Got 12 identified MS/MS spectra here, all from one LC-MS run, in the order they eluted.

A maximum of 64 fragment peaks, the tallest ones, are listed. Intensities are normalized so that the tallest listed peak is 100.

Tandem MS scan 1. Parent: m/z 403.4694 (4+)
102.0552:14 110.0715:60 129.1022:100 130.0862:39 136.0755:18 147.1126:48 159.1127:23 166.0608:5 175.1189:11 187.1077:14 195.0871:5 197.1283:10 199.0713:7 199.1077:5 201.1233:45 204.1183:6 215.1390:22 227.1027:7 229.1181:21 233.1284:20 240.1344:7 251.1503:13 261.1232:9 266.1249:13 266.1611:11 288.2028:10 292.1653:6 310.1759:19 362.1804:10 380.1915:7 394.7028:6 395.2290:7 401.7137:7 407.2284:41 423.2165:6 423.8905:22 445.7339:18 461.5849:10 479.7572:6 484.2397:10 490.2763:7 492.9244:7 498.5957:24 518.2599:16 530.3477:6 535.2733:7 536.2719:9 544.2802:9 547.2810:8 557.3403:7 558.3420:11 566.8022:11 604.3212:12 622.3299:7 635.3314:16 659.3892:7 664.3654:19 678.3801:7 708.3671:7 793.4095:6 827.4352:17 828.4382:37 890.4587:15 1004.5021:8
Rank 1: VELHKNPEKEPYK (prob. 0.99)
Elemental formula: C73H115N19O22
Share of listed intensity explained: 67%
Backbone bonds with an ion: 11 of 12
Annotated peaks:
| m/z | ion |
|---|---|
| 147.1126 | y1 |
| 310.1759 | y2 |
| 407.2284 | y3 |
| 204.1183 | y3++ |
| 536.2719 | y4 |
| 664.3654 | y5 |
| 793.4095 | y6 |
| 890.4587 | y7 |
| 445.7339 | y7++ |
| 1004.5021 | y8 |
| 566.8022 | y9++ |
| 635.3314 | y10++ |
| 423.8905 | y10+++ |
| 461.5849 | y11+++ |
| 229.1181 | b2 |
| 240.1344 | b4++ |
| 129.1022 | y1-H2O |
| 130.0862 | y1-NH3 |
| 292.1653 | y2-H2O |
| 518.2599 | y4-H2O |
| 201.1233 | a2 |
| 199.1077 | int(PE-CO) |
| 227.1027 | int(PE) |
| 233.1284 | int(PY-CO) |
| 251.1503 | int(LH) |
| 261.1232 | int(PY) |
| 266.1611 | int(HK) |
| 362.1804 | int(ELH-H2O) |
| 380.1915 | int(ELH) |
| 484.2397 | int(PEKE) |
| 102.0552 | Imm-E |
| 110.0715 | Imm-H |
| 136.0755 | Imm-Y |

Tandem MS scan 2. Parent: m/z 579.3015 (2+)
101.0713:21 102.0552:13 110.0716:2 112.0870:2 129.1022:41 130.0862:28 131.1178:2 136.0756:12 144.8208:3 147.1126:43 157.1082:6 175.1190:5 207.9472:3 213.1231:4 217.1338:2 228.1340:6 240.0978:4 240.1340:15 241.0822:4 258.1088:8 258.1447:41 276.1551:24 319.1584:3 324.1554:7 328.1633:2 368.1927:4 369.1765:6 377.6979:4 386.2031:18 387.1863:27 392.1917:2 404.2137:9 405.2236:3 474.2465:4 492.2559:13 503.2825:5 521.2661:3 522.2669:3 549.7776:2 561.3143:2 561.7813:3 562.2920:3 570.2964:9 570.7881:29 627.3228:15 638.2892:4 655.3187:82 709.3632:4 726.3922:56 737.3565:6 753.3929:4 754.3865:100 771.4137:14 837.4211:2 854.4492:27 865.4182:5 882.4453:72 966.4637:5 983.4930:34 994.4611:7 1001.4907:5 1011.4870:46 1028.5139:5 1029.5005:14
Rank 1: RFTSYVQEK (prob. 0.99)
Elemental formula: C52H80N14O16
Share of listed intensity explained: 86%
Backbone bonds with an ion: 7 of 8
Annotated peaks:
| m/z | ion |
|---|---|
| 147.1126 | y1 |
| 276.1551 | y2 |
| 404.2137 | y3 |
| 503.2825 | y4 |
| 1001.4907 | y8 |
| 405.2236 | b3 |
| 492.2559 | b4 |
| 655.3187 | b5 |
| 328.1633 | b5++ |
| 754.3865 | b6 |
| 377.6979 | b6++ |
| 882.4453 | b7 |
| 1011.4870 | b8 |
| 129.1022 | y1-H2O |
| 130.0862 | y1-NH3 |
| 258.1447 | y2-H2O |
| 386.2031 | y3-H2O |
| 387.1863 | y3-NH3 |
| 474.2465 | b4-H2O |
| 638.2892 | b5-NH3 |
| 319.1584 | b5-H2O++ |
| 737.3565 | b6-NH3 |
| 865.4182 | b7-NH3 |
| 994.4611 | b8-NH3 |
| 627.3228 | a5 |
| 726.3922 | a6 |
| 854.4492 | a7 |
| 983.4930 | a8 |
| 570.2964 | precursor-H2O++ |
| 570.7881 | precursor-NH3++ |
| 228.1340 | int(VQ) |
| 240.0978 | int(QE-H2O) |
| 258.1088 | int(QE) |
| 101.0713 | Imm-Q |
| 102.0552 | Imm-E |
| 112.0870 | Imm-R-NH3 |
| 136.0756 | Imm-Y |

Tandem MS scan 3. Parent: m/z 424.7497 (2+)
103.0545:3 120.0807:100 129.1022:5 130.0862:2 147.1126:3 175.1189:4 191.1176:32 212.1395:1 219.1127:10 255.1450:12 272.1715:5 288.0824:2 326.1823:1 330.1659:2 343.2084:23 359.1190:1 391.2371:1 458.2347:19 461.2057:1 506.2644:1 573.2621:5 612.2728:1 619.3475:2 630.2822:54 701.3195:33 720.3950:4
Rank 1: KTLDMIK (prob. 0.90)
Elemental formula: C37H69N9O11S
Share of listed intensity explained: 6%
Backbone bonds with an ion: 5 of 6
Annotated peaks:
| m/z | ion |
|---|---|
| 147.1126 | y1 |
| 391.2371 | y3 |
| 506.2644 | y4 |
| 619.3475 | y5 |
| 720.3950 | y6 |
| 129.1022 | y1-H2O |
| 130.0862 | y1-NH3 |
| 212.1395 | b2-H2O |

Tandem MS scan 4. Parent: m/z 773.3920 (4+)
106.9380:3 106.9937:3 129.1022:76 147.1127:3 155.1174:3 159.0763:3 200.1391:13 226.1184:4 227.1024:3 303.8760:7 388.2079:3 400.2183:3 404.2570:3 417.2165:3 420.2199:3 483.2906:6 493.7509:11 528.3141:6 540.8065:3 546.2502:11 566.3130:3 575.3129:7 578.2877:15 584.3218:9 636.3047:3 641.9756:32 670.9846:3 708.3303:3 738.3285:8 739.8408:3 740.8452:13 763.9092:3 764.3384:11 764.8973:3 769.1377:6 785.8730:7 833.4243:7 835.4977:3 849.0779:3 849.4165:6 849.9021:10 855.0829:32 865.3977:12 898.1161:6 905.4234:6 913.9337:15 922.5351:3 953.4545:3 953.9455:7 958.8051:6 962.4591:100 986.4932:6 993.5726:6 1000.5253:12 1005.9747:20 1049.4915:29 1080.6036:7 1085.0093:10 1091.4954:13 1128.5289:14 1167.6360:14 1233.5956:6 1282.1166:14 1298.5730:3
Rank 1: AKAEKPPLSASSPQQRPPEPETGESAGTSR (prob. 0.99)
Elemental formula: C129H212N40O48
Share of listed intensity explained: 69%
Backbone bonds with an ion: 16 of 29
Annotated peaks:
| m/z | ion |
|---|---|
| 420.2199 | y4 |
| 578.2877 | y6 |
| 865.3977 | y9 |
| 1091.4954 | y11 |
| 546.2502 | y11++ |
| 785.8730 | y15++ |
| 849.9021 | y16++ |
| 913.9337 | y17++ |
| 962.4591 | y18++ |
| 641.9756 | y18+++ |
| 1005.9747 | y19++ |
| 670.9846 | y19+++ |
| 1049.4915 | y20++ |
| 1085.0093 | y21++ |
| 1128.5289 | y22++ |
| 1233.5956 | y24++ |
| 1282.1166 | y25++ |
| 855.0829 | y25+++ |
| 200.1391 | b2 |
| 400.2183 | b4 |
| 528.3141 | b5 |
| 835.4977 | b8 |
| 922.5351 | b9 |
| 993.5726 | b10 |
| 1080.6036 | b11 |
| 540.8065 | b11++ |
| 1167.6360 | b12 |
| 584.3218 | b12++ |
| 1000.5253 | b19++ |
| 905.4234 | y17-NH3++ |
| 953.4545 | y18-H2O++ |
| 953.9455 | y18-NH3++ |
| 575.3129 | b12-H2O++ |
| 769.1377 | precursor-NH3++++ |
| 159.0763 | int(SA) |
| 226.1184 | int(PQ) |
| 227.1024 | int(PE) |

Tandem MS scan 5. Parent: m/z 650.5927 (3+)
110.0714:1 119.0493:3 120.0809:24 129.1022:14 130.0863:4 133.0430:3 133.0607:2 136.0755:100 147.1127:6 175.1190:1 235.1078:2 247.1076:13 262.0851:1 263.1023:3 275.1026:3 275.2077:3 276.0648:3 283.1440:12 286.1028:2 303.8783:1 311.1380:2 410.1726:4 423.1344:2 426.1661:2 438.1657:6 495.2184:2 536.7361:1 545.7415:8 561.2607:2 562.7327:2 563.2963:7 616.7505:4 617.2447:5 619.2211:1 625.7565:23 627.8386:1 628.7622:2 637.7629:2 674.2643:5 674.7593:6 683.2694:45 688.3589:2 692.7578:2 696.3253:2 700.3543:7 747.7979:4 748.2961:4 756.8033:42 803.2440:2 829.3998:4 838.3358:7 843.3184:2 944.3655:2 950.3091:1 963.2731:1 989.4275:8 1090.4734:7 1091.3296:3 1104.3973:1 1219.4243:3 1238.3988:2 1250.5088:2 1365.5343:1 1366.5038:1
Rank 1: (pyro)-QYYFDC(cam)TC(cam)EHC(cam)QKK (prob. 0.99)
Elemental formula: C83H116N22O27S3
Share of listed intensity explained: 90%
Backbone bonds with an ion: 11 of 13
Annotated peaks:
| m/z | ion |
|---|---|
| 147.1127 | y1 |
| 275.2077 | y2 |
| 563.2963 | y4 |
| 700.3543 | y5 |
| 829.3998 | y6 |
| 989.4275 | y7 |
| 495.2184 | y7++ |
| 1090.4734 | y8 |
| 545.7415 | y8++ |
| 1250.5088 | y9 |
| 625.7565 | y9++ |
| 1365.5343 | y10 |
| 683.2694 | y10++ |
| 756.8033 | y11++ |
| 838.3358 | y12++ |
| 275.1026 | b2 |
| 438.1657 | b3 |
| 129.1022 | y1-H2O |
| 130.0863 | y1-NH3 |
| 536.7361 | y8-H2O++ |
| 616.7505 | y9-H2O++ |
| 617.2447 | y9-NH3++ |
| 674.2643 | y10-H2O++ |
| 674.7593 | y10-NH3++ |
| 747.7979 | y11-H2O++ |
| 748.2961 | y11-NH3++ |
| 247.1076 | a2 |
| 410.1726 | a3 |
| 235.1078 | int(FD-CO) |
| 262.0851 | int(C(cam)T) |
| 263.1023 | int(FD) |
| 276.0648 | int(DC(cam)) |
| 283.1440 | int(YF-CO) |
| 311.1380 | int(YF) |
| 423.1344 | int(FDC(cam)) |
| 426.1661 | int(YFD) |
| 110.0714 | Imm-H |
| 120.0809 | Imm-F |
| 133.0430 | Imm-C(cam) |
| 136.0755 | Imm-Y |

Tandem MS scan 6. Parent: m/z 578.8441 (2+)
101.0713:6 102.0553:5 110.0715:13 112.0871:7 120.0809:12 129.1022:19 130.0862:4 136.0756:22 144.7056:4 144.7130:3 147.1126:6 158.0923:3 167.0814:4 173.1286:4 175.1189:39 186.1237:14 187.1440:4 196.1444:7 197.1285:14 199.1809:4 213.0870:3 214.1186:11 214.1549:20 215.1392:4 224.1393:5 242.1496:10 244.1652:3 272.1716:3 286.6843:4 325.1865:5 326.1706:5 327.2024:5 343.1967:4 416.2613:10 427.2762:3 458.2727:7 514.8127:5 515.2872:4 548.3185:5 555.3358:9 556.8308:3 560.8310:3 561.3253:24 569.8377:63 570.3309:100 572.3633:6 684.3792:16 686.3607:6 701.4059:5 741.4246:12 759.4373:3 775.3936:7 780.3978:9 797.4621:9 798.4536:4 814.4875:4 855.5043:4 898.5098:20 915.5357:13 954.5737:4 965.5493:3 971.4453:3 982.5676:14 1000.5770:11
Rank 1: QLTLEQLRR (prob. 0.99)
Elemental formula: C49H89N17O15
Share of listed intensity explained: 62%
Backbone bonds with an ion: 6 of 8
Annotated peaks:
| m/z | ion |
|---|---|
| 175.1189 | y1 |
| 572.3633 | y4 |
| 286.6843 | y4++ |
| 701.4059 | y5 |
| 814.4875 | y6 |
| 915.5357 | y7 |
| 458.2727 | y7++ |
| 514.8127 | y8++ |
| 242.1496 | b2 |
| 343.1967 | b3 |
| 982.5676 | b8 |
| 158.0923 | y1-NH3 |
| 427.2762 | y3-NH3 |
| 555.3358 | y4-NH3 |
| 684.3792 | y5-NH3 |
| 797.4621 | y6-NH3 |
| 898.5098 | y7-NH3 |
| 224.1393 | b2-H2O |
| 325.1865 | b3-H2O |
| 326.1706 | b3-NH3 |
| 965.5493 | b8-NH3 |
| 101.0713 | a1 |
| 214.1549 | a2 |
| 954.5737 | a8 |
| 569.8377 | precursor-H2O++ |
| 570.3309 | precursor-NH3++ |
| 187.1440 | int(LT-CO) |
| 197.1285 | int(LT-H2O) |
| 215.1392 | int(LT) |
| 102.0553 | Imm-E |
| 112.0871 | Imm-R-NH3 |

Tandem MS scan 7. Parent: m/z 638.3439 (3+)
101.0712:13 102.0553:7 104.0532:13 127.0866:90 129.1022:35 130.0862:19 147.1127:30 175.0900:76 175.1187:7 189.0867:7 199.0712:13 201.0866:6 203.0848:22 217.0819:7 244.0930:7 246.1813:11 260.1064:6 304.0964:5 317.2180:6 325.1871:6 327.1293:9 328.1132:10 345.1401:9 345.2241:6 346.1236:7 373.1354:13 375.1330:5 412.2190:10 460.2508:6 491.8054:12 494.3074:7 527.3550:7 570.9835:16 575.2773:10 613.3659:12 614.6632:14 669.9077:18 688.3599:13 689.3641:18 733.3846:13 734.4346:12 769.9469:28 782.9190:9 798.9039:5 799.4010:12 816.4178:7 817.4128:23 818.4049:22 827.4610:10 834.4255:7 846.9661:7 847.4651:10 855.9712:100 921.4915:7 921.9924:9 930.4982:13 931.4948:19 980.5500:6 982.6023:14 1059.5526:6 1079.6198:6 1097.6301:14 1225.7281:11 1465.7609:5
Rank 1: AMGDAEIKDGERLPLAVK (prob. 0.99)
Elemental formula: C82H141N23O27S
Share of listed intensity explained: 60%
Backbone bonds with an ion: 13 of 17
Annotated peaks:
| m/z | ion |
|---|---|
| 147.1127 | y1 |
| 246.1813 | y2 |
| 317.2180 | y3 |
| 527.3550 | y5 |
| 982.6023 | y9 |
| 491.8054 | y9++ |
| 1097.6301 | y10 |
| 1225.7281 | y11 |
| 613.3659 | y11++ |
| 669.9077 | y12++ |
| 734.4346 | y13++ |
| 769.9469 | y14++ |
| 827.4610 | y15++ |
| 855.9712 | y16++ |
| 570.9835 | y16+++ |
| 921.4915 | y17++ |
| 614.6632 | y17+++ |
| 203.0848 | b2 |
| 260.1064 | b3 |
| 375.1330 | b4 |
| 798.9039 | b15++ |
| 834.4255 | b16++ |
| 129.1022 | y1-H2O |
| 130.0862 | y1-NH3 |
| 1079.6198 | y10-H2O |
| 846.9661 | y16-H2O++ |
| 847.4651 | y16-NH3++ |
| 175.0900 | a2 |
| 201.0866 | int(AE) |
| 244.0930 | int(GDA) |
| 304.0964 | int(MGD) |
| 373.1354 | int(GDAE) |
| 102.0553 | Imm-E |
| 104.0532 | Imm-M |
| 921.9924 | y17++ 13C |

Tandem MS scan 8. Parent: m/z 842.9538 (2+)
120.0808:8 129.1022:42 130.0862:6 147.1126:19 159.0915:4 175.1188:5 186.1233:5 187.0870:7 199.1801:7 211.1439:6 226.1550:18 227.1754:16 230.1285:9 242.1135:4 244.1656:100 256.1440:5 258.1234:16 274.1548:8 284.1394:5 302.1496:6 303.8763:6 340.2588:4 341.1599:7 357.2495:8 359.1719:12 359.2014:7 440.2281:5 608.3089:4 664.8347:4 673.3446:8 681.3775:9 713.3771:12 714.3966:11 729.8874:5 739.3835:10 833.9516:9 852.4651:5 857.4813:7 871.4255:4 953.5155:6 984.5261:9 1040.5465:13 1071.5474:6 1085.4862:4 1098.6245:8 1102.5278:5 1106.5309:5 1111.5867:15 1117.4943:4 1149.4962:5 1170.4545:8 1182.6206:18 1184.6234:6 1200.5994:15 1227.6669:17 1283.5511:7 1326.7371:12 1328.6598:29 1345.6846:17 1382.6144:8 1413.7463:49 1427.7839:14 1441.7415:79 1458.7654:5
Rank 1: AWTVEQLRSEQLPK (prob. 0.99)
Elemental formula: C75H121N21O23
Share of listed intensity explained: 65%
Backbone bonds with an ion: 11 of 13
Annotated peaks:
| m/z | ion |
|---|---|
| 147.1126 | y1 |
| 244.1656 | y2 |
| 357.2495 | y3 |
| 857.4813 | y7 |
| 1098.6245 | y9 |
| 1227.6669 | y10 |
| 1326.7371 | y11 |
| 1427.7839 | y12 |
| 714.3966 | y12++ |
| 258.1234 | b2 |
| 359.1719 | b3 |
| 984.5261 | b8 |
| 1071.5474 | b9 |
| 1200.5994 | b10 |
| 1328.6598 | b11 |
| 664.8347 | b11++ |
| 1441.7415 | b12 |
| 129.1022 | y1-H2O |
| 130.0862 | y1-NH3 |
| 226.1550 | y2-H2O |
| 341.1599 | b3-H2O |
| 440.2281 | b4-H2O |
| 230.1285 | a2 |
| 1413.7463 | a12 |
| 833.9516 | precursor-H2O++ |
| 211.1439 | int(LP) |
| 159.0915 | Imm-W |

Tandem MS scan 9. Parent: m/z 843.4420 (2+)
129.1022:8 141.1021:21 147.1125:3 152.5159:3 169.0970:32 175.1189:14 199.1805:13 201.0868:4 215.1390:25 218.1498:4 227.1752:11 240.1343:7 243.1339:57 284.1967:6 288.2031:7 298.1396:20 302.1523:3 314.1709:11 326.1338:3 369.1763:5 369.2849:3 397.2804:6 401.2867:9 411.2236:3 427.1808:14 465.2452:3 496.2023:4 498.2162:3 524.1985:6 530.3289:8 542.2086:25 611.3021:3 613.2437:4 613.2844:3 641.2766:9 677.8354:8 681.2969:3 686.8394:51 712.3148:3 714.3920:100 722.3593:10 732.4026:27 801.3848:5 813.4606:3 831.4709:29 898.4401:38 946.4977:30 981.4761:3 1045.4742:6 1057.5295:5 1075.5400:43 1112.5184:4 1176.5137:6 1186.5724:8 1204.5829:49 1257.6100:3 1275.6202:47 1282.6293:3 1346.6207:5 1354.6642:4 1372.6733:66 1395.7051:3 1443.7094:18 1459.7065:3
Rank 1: LILGLMM(ox)PPAHYDAK (prob. 0.85)
Elemental formula: C77H124N18O20S2
Share of listed intensity explained: 13%
Backbone bonds with an ion: 9 of 14
Annotated peaks:
| m/z | ion |
|---|---|
| 147.1125 | y1 |
| 218.1498 | y2 |
| 801.3848 | y7 |
| 898.4401 | y8 |
| 1045.4742 | y9 |
| 1176.5137 | y10 |
| 1346.6207 | y12 |
| 1459.7065 | y13 |
| 227.1752 | b2 |
| 397.2804 | b4 |
| 129.1022 | y1-H2O |
| 981.4761 | y9-CH4SO |
| 1112.5184 | y10-CH4SO |
| 1282.6293 | y12-CH4SO |
| 1395.7051 | y13-CH4SO |
| 199.1805 | a2 |
| 369.2849 | a4 |

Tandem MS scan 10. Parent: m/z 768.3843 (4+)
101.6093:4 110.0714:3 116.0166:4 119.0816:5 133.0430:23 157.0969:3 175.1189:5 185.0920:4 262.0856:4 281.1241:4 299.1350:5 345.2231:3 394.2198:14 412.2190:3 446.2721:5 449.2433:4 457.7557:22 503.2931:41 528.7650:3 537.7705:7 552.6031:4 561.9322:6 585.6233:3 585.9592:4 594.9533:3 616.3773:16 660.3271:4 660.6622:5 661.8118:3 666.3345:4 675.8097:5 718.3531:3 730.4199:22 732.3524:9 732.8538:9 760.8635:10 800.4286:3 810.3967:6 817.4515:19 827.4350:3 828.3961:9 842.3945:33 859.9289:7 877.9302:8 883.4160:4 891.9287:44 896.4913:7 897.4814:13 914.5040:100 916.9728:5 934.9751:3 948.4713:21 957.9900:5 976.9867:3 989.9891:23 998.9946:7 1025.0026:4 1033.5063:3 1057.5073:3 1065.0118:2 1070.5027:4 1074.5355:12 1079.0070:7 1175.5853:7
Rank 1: KAGHPFM(ox)WNQHLGYVLTC(cam)PSNLGTGLR (prob. 0.99)
Elemental formula: C137H208N40O37S2
Share of listed intensity explained: 85%
Backbone bonds with an ion: 16 of 26
Annotated peaks:
| m/z | ion |
|---|---|
| 175.1189 | y1 |
| 345.2231 | y3 |
| 446.2721 | y4 |
| 503.2931 | y5 |
| 616.3773 | y6 |
| 730.4199 | y7 |
| 817.4515 | y8 |
| 914.5040 | y9 |
| 457.7557 | y9++ |
| 1074.5355 | y10 |
| 537.7705 | y10++ |
| 1175.5853 | y11 |
| 394.2198 | b4 |
| 675.8097 | b11++ |
| 732.3524 | b12++ |
| 760.8635 | b13++ |
| 842.3945 | b14++ |
| 561.9322 | b14+++ |
| 891.9287 | b15++ |
| 594.9533 | b15+++ |
| 948.4713 | b16++ |
| 998.9946 | b17++ |
| 666.3345 | b17+++ |
| 1079.0070 | b18++ |
| 800.4286 | y8-NH3 |
| 896.4913 | y9-H2O |
| 897.4814 | y9-NH3 |
| 449.2433 | y9-NH3++ |
| 1057.5073 | y10-NH3 |
| 528.7650 | y10-H2O++ |
| 883.4160 | b15-NH3++ |
| 989.9891 | b17-H2O++ |
| 1070.5027 | b18-NH3++ |
| 157.0969 | int(PS-CO) |
| 185.0920 | int(PS) |
| 262.0856 | int(TC(cam)) |
| 281.1241 | int(PSN-H2O) |
| 299.1350 | int(PSN) |
| 412.2190 | int(PSNL) |
| 110.0714 | Imm-H |
| 133.0430 | Imm-C(cam) |
| 732.8538 | b12++ 13C |

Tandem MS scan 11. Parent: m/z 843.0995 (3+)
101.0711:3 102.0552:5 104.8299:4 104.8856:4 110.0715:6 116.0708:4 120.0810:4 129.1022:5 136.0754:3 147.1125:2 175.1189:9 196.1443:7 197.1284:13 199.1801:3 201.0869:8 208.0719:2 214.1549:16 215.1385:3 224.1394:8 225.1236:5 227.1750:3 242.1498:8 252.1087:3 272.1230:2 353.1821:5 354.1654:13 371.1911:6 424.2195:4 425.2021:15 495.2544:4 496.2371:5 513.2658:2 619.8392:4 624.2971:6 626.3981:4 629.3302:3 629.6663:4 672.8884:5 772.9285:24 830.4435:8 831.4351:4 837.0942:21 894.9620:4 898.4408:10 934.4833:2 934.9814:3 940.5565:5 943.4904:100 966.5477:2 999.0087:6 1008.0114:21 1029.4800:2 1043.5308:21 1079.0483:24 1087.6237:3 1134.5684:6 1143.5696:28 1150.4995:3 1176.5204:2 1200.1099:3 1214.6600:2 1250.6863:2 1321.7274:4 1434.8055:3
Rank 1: QLEAAEPEDAELTFGSGRPQLLR (prob. 0.99)
Elemental formula: C109H175N31O38
Share of listed intensity explained: 83%
Backbone bonds with an ion: 12 of 22
Annotated peaks:
| m/z | ion |
|---|---|
| 175.1189 | y1 |
| 626.3981 | y5 |
| 672.8884 | y12++ |
| 772.9285 | y14++ |
| 830.4435 | y15++ |
| 894.9620 | y16++ |
| 943.4904 | y17++ |
| 1008.0114 | y18++ |
| 1043.5308 | y19++ |
| 1079.0483 | y20++ |
| 1143.5696 | y21++ |
| 1200.1099 | y22++ |
| 242.1498 | b2 |
| 371.1911 | b3 |
| 513.2658 | b5 |
| 966.5477 | y9-NH3 |
| 1214.6600 | y11-NH3 |
| 934.4833 | y17-H2O++ |
| 934.9814 | y17-NH3++ |
| 999.0087 | y18-H2O++ |
| 1134.5684 | y21-H2O++ |
| 224.1394 | b2-H2O |
| 225.1236 | b2-NH3 |
| 353.1821 | b3-H2O |
| 354.1654 | b3-NH3 |
| 424.2195 | b4-H2O |
| 425.2021 | b4-NH3 |
| 495.2544 | b5-H2O |
| 496.2371 | b5-NH3 |
| 624.2971 | b6-H2O |
| 101.0711 | a1 |
| 214.1549 | a2 |
| 837.0942 | precursor-H2O+++ |
| 197.1284 | int(LT-H2O) |
| 199.1801 | int(LL-CO) |
| 201.0869 | int(EA) |
| 215.1385 | int(LT) |
| 227.1750 | int(LL) |
| 272.1230 | int(EAA) |
| 102.0552 | Imm-E |
| 120.0810 | Imm-F |

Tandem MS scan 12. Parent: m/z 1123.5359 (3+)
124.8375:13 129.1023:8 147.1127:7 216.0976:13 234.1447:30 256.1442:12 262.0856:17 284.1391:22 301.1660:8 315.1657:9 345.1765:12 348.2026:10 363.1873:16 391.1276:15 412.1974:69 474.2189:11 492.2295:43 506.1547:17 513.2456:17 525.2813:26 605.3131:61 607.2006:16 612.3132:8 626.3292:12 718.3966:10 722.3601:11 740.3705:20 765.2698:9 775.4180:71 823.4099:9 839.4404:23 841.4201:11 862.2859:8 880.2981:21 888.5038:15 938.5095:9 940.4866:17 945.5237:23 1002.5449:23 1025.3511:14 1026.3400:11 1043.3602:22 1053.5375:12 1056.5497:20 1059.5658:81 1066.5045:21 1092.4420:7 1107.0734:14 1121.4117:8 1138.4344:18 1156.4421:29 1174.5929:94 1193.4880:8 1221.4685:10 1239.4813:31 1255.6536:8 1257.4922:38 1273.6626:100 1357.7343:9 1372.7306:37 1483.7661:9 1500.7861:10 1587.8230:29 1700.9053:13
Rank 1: M(ox)NEDTGTDYITPWQLSQVVDGGGIGIIEESK (prob. 0.99)
Elemental formula: C145H226N36O54S
Share of listed intensity explained: 87%
Backbone bonds with an ion: 26 of 30
Annotated peaks:
| m/z | ion |
|---|---|
| 147.1127 | y1 |
| 234.1447 | y2 |
| 363.1873 | y3 |
| 492.2295 | y4 |
| 605.3131 | y5 |
| 718.3966 | y6 |
| 775.4180 | y7 |
| 888.5038 | y8 |
| 945.5237 | y9 |
| 1002.5449 | y10 |
| 1059.5658 | y11 |
| 1174.5929 | y12 |
| 1273.6626 | y13 |
| 1372.7306 | y14 |
| 1500.7861 | y15 |
| 1587.8230 | y16 |
| 1700.9053 | y17 |
| 1056.5497 | y20++ |
| 1107.0734 | y21++ |
| 262.0856 | b2 |
| 391.1276 | b3 |
| 506.1547 | b4 |
| 607.2006 | b5 |
| 765.2698 | b7 |
| 880.2981 | b8 |
| 1043.3602 | b9 |
| 1156.4421 | b10 |
| 1257.4922 | b11 |
| 129.1023 | y1-H2O |
| 345.1765 | y3-H2O |
| 474.2189 | y4-H2O |
| 1255.6536 | y13-H2O |
| 1483.7661 | y15-NH3 |
| 862.2859 | b8-H2O |
| 1025.3511 | b9-H2O |
| 1026.3400 | b9-NH3 |
| 1092.4420 | b10-CH4SO |
| 1138.4344 | b10-H2O |
| 1193.4880 | b11-CH4SO |
| 1239.4813 | b11-H2O |
| 216.0976 | int(SQ) |
| 256.1442 | int(PW-CO) |
| 284.1391 | int(PW) |
| 315.1657 | int(SQV) |
| 412.1974 | int(PWQ) |
| 513.2456 | int(TPWQ) |
| 525.2813 | int(PWQL) |
| 612.3132 | int(PWQLS) |
| 740.3705 | int(PWQLSQ) |

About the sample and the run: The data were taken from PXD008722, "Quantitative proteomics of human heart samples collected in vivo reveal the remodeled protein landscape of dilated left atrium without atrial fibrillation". Organism: Homo sapiens. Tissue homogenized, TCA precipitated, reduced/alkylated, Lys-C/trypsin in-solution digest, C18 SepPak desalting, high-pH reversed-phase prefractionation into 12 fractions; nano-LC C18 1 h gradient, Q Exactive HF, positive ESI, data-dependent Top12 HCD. Recorded for this sample: material: right atrium biopsy; clinical group: mitral valve regurgitation; fraction: 7. Digestion: trypsin. Method used for fragmentation: HCD.